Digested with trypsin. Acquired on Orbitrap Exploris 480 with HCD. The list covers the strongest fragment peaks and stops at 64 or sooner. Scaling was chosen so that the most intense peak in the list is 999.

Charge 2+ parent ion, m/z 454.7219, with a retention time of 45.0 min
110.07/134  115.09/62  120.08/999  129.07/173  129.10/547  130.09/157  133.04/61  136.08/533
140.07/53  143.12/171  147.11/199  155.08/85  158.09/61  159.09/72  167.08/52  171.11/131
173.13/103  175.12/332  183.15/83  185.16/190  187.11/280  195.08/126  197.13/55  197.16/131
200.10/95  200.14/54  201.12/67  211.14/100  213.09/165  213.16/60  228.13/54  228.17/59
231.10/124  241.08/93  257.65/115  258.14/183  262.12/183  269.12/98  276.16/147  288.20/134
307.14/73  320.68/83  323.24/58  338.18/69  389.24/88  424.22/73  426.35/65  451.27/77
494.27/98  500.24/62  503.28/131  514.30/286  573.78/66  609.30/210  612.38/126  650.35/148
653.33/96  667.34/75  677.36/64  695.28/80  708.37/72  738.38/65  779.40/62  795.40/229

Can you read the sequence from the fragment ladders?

Since the precursor at m/z 454.7219 has charge 2+, its neutral mass is 907.429 Da.

For the y series, read from the C-terminus and start from water plus a proton (19.018):
y1 147.11: +128.09 = K
y2 276.16: +129.05 = E
y3 389.24: +113.08 = L/I
y4 503.28: +114.04 = N
y5 650.35: +147.07 = F
Beyond the last y ion, up to the whole peptide (MH+): 258.09 = possibly E + E

The steps fix <gap 258.09>FNLEK, where a mass stands for residues that they leave open. L = Leu or Ile.

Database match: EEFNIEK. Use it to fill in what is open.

EE weighs 258.085, for the gap of 258.09.
Whole peptide: calculated 907.429 Da, measured 907.429.

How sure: almost certain, 99%
Peaks accounted for: {"imm(F)": 120.08, "y1-H2O": 129.10, "y1": 147.11, "y2-H2O": 258.14, "y1-NH3": 130.09, "y5": 650.35, "y2": 276.16, "y4": 503.28, "a2": 231.10, "b2-H2O": 241.08, "y3": 389.24}